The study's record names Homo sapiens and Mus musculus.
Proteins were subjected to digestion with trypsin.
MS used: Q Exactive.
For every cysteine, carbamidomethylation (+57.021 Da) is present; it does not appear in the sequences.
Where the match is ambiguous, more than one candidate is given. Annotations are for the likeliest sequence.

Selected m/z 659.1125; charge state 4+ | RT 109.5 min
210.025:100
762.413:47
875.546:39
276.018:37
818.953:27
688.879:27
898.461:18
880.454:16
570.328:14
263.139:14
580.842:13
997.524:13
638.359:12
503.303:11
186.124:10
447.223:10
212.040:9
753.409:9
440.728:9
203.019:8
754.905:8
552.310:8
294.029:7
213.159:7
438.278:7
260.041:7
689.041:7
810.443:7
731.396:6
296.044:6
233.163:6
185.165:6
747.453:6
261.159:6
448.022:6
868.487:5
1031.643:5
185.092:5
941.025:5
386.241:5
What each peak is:
- y7+, 875.546
- y7++, 438.278
- y9+, 1031.643
- y10++, 580.842
- y11++, 638.359
- y12++, 688.879
- y13++, 762.413
- y14++, 818.953
- y15++, 868.487
- b4+, 386.241
- b6+, 570.328
- b10+, 898.461
- b11+, 997.524
- y13-H2O++, 753.409
- y14-NH3++, 810.443
- b6-H2O+, 552.310
- b10-H2O+, 880.454
- b10-H2O++, 440.728
- internal SP, 185.092
- internal VL-CO, 185.165
- internal VL, 213.159
- internal LF-CO, 233.163
- internal LF, 261.159
Proposed peptide: KVASPSPSGSVLFTDEGVPKFLSRK, 0.90
Molecular formula: C119H193N31O36
Intensity explained: 55%
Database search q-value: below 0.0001
From protein: Isoform 2 of NADH dehydrogenase [ubiquinone] flavoprotein 3, mitochondrial (NDUFV3, P56181-2)
Protein positions: 95-119
Observed mass: 2632.421 Da